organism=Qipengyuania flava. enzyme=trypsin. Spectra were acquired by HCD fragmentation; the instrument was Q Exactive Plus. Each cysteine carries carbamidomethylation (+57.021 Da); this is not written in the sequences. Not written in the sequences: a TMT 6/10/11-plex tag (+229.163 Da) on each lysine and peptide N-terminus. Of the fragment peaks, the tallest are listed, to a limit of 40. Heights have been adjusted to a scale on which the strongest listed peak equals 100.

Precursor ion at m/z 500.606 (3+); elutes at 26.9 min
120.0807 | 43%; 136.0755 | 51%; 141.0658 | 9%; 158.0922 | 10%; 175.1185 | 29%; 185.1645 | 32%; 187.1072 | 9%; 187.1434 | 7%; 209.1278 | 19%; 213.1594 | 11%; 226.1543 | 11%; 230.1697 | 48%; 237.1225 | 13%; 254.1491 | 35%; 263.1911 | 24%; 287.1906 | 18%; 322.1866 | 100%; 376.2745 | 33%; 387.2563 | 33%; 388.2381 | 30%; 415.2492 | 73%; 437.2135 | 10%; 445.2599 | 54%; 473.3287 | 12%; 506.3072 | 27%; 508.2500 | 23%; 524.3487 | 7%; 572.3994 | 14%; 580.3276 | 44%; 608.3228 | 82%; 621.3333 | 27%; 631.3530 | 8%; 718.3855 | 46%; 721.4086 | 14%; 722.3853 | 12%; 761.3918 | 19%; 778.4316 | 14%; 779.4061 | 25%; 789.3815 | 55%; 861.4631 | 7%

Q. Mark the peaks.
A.
- imm F, 120.0807
- imm Y, 136.0755
- y1-NH3, 158.0922
- y1, 175.1185
- tag ion, 230.1697
- y2, 322.1866
- b2, 388.2381
- y3, 437.2135
- b3, 445.2599
- y4, 508.2500
- a4, 580.3276
- b4, 608.3228
- y5, 621.3333
- b5, 721.4086
- y6, 722.3853
- y7-H2O, 761.3918
- b6, 778.4316
- y7, 779.4061
- b7-H2O, 861.4631

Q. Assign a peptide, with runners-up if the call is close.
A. ASGYLGTLADFR - near certain

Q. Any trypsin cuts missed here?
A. No.

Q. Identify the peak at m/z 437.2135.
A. For m/z 437.2135, the assignment is y3: the last 3 residues (DFR), charge 1+.